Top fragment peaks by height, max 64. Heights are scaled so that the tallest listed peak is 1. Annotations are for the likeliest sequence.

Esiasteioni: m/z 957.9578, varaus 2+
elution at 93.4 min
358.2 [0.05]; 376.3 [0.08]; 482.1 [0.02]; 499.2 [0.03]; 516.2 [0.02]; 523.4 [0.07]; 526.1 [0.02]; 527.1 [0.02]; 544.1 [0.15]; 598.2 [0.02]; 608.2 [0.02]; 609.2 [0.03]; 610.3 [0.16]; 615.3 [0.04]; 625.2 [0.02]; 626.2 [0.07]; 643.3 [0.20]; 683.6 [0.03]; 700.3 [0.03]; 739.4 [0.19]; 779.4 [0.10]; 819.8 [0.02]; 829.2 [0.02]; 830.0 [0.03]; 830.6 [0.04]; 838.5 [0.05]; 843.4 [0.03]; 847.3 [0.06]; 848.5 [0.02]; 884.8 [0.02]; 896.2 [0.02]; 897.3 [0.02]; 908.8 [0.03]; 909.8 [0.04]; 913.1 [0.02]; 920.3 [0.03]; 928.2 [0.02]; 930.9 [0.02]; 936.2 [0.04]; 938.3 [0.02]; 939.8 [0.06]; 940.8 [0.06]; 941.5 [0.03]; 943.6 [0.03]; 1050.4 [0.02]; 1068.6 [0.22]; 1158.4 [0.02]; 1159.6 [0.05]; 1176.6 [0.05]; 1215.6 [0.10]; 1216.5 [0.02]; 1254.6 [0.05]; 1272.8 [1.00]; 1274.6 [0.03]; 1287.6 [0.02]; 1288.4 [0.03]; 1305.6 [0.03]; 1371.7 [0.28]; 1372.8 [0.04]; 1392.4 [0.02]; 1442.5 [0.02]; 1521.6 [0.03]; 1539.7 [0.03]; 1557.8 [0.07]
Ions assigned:
- y9, 1272.8
- y10, 1371.7
- y7, 1068.6
- b5, 643.3
- y4, 739.4
- y3, 610.3
- b4, 544.1
- y8, 1215.6
- y11^2, 779.4
- y1, 376.3
- y2, 523.4
- y11, 1557.8
- b5-17, 626.2
- b7, 847.3
- y5, 838.5
- b3, 358.2
- b10-17, 1159.6
- y9-18, 1254.6
- b10, 1176.6
- y10 13C, 1372.8
- a5, 615.3
- b11, 1305.6
- b13-18, 1521.6
- b13, 1539.7
- b6, 700.3
- b11-17, 1288.4
- b12, 1392.4
- y8 13C, 1216.5
- b7 13C, 848.5
- b11-18, 1287.6
Match: DNQWVGFDDVESFK[TMT6plex] - 0.99
Modified residues: a TMT 6/10/11-plex tag on K14; Calculated monoisotopic mass: 1913.8998 Da; Precursor error: +0.6 ppm; Matched intensity: 78%; Cleavages seen: 10 of 13; From protein: Chitotriosidase-1 (CHIT1, Q13231); Precursor neutral mass: 1913.901 Da

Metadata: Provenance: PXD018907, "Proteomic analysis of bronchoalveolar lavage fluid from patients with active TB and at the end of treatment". The sample derives from Homo sapiens. Recorded for this sample: material: bronchoalveolar lavage fluid supernatant; mixed groups: active TB pretreatment and end of treatment in one TMT set; extract: albumin and IgG depleted, C18 StageTip fractionated peptides; fraction: fraction 2. enzyme=trypsin. Fragmentation: CID; instrument: Orbitrap Fusion Lumos. Fragments were measured at unit resolution, so match them within 0.5 m/z.